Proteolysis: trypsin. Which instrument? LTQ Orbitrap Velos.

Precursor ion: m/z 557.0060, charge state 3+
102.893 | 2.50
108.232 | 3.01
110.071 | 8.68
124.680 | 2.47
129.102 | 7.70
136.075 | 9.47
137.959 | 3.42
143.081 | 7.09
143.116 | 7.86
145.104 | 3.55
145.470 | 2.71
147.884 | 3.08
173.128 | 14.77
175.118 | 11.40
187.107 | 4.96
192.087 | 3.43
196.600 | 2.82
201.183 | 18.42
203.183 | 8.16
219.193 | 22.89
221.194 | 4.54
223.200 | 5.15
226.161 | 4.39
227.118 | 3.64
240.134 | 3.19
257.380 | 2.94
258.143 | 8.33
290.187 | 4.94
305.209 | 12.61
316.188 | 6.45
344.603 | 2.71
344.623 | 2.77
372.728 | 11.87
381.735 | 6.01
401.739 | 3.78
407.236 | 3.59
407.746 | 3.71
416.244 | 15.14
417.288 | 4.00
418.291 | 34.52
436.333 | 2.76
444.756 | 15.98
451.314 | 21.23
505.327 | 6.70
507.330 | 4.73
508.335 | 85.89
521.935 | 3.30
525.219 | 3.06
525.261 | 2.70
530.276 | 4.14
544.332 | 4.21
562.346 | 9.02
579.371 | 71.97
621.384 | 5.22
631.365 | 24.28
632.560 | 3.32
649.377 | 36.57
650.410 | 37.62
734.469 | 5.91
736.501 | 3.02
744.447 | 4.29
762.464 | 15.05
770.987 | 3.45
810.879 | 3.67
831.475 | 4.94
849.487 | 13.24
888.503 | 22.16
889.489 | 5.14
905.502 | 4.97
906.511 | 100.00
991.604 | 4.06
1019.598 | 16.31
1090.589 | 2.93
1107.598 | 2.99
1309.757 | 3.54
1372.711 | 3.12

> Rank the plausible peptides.
(+304.21)-ISGSLSGLAAGK(+304.21), confident, 99%

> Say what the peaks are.
143.081 is AA internal, 226.161 is y1 2+, 240.134 is GSL-H2O internal, 258.143 is GSL internal, 290.187 is y3 2+, 305.209 is cleaved tag, 418.291 is b1, 451.314 is y1, 505.327 is b2, 508.335 is y2, 544.332 is b3-H2O, 562.346 is b3, 579.371 is y3, 621.384 is a4, 631.365 is b4-H2O, 649.377 is b4, 650.410 is y4, 734.469 is a5, 744.447 is b5-H2O, 762.464 is b5, 831.475 is b6-H2O, 849.487 is b6, 888.503 is b7-H2O, 906.511 is b7, 991.604 is a8, 1019.598 is b8

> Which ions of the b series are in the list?
b1, b2, b3, b4, b5, b6, b7 and b8.

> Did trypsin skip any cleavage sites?
Zero.

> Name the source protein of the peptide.
Superoxide dismutase copper/zinc binding domain-containing protein (PTTT1_LOCUS30737, A0A8J9X6B5), residues 16 to 27.